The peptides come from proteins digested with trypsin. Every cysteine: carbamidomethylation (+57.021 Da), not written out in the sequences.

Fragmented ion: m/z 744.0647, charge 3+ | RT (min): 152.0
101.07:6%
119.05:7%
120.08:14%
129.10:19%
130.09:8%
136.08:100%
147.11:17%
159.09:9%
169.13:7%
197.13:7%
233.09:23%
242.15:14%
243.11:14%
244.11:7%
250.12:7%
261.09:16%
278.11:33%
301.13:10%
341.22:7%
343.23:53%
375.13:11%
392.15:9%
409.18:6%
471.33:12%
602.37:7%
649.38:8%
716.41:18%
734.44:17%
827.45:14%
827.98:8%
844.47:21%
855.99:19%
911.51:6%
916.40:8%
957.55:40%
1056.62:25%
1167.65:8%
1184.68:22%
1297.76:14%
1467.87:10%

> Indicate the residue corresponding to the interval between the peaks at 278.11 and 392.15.
Difference 114.04, in line with asparagine (N) (residue mass 114.04).

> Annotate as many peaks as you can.
147.11 y1 | 343.23 y3 | 471.33 y4 | 602.37 y5 | 716.41 y6 | 844.47 y7 | 957.55 y8 | 1056.62 y9 | 1184.68 y10 | 1297.76 y11 | 649.38 y11++ | 1467.87 y13 | 734.44 y13++ | 855.99 y15++ | 278.11 b2 | 392.15 b3 | 129.10 y1-H2O | 130.09 y1-NH3 | 827.45 y7-NH3 | 1167.65 y10-NH3 | 261.09 b2-NH3 | 375.13 b3-NH3 | 916.40 b8-NH3 | 250.12 a2 | 169.13 internal PV-CO | 197.13 internal PV | 242.15 internal LQ | 243.11 internal NQ | 244.11 internal GW | 301.13 internal GWG | 341.22 internal LQV | 101.07 Imm-Q | 136.08 Imm-Y | 159.09 Imm-W

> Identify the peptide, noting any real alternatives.
YNNQGWGLLQVLQNMKPVK
Certainty: 0.99
Runners-up: none close

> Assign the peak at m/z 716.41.
The ion y6 accounts for m/z 716.41: the last 6 residues (NMKPVK), charge 1+.

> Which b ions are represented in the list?
b2 and b3.